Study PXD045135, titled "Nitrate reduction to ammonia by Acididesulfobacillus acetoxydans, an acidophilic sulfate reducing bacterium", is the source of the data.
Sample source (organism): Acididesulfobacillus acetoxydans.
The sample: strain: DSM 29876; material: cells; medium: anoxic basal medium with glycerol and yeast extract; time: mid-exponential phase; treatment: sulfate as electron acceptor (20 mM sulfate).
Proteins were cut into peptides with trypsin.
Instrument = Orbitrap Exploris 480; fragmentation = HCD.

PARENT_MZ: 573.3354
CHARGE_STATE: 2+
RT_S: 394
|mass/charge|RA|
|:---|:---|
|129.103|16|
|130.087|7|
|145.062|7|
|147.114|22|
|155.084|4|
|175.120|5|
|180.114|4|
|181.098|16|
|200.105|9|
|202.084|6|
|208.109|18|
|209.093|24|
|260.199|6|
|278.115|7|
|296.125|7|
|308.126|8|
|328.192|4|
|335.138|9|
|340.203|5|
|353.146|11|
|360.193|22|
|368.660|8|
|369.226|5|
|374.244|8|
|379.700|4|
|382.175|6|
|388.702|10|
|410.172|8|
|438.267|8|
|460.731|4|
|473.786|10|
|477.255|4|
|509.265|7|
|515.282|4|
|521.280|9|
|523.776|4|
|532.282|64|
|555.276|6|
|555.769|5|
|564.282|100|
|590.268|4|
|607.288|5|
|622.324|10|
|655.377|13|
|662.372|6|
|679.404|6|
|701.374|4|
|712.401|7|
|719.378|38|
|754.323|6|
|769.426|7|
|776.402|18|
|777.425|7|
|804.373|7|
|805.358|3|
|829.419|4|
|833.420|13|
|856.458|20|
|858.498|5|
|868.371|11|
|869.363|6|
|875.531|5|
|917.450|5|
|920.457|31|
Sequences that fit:
1. AQAPVPGRPPR, 0.90
Mods: none | Chemical formula: C50H84N18O13 | Explained intensity: 9% | Cleavages seen: 5 of 10 | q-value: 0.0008 | Species: Acididesulfobacillus acetoxydans | Observed mass: 1144.656 Da
Marked peaks:
175.120 y1
200.105 b2
340.203 y6²⁺
369.226 y3
438.267 y8²⁺
473.786 y9²⁺
662.372 y6-NH3
679.404 y6
858.498 y8-NH3
875.531 y8
Likely co-fragmented peptide: QPSGGPTM[+15.9949]NIK (2+), giving y1 147.114, y2 260.199, y3 374.244, y4 521.280, y5 622.324, y6 719.378, y7 776.402, y8 833.420, y9 920.457